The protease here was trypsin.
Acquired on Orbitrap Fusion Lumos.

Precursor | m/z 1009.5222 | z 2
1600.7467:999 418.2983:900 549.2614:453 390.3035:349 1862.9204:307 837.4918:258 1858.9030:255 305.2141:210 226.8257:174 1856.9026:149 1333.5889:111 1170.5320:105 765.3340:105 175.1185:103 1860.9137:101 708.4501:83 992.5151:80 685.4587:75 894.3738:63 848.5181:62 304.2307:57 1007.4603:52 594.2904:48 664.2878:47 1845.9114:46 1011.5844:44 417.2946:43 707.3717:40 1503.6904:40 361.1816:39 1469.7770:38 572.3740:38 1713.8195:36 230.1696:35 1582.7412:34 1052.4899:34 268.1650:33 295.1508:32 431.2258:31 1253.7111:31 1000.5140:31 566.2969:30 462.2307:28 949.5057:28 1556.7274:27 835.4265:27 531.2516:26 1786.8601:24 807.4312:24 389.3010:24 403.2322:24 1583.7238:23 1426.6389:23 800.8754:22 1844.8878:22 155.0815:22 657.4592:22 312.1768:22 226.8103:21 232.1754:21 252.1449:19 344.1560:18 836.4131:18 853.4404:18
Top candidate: (+304.21)-LPGLYYIETDSTGER
Estimated confidence: near certain, 99%
Molecular formula: C84[13C]7H141N19[15N]2O30; Precursor mass error: -1.5 ppm; Explained intensity: 67%; Backbone bonds with an ion: 13 of 14; Stretches of unproven order: G13-E14
Peak identities:
internal-PG	155.0815
y(1)	175.1185
internal-PGL	268.1650
whole tag	305.2141
y(3)-NH3	344.1560
y(3)	361.1816
a(1)	390.3035
b(1)	418.2983
internal-PGLY	431.2258
y(4)	462.2307
y(5)-H2O	531.2516
y(5)	549.2614
b(3)	572.3740
internal-PGLYY	594.2904
a(4)	657.4592
y(6)	664.2878
b(4)	685.4587
internal-PGLYYI	707.3717
y(7)	765.3340
y(14)^2	800.8754
b(5)	848.5181
y(8)	894.3738
parent-H2O^2	1000.5140
y(9)	1007.4603
b(6)	1011.5844
y(10)	1170.5320
b(8)	1253.7111
y(11)	1333.5889
b(10)	1469.7770
y(13)	1503.6904
y(14)-H2O	1582.7412
y(14)-NH3	1583.7238
y(14)	1600.7467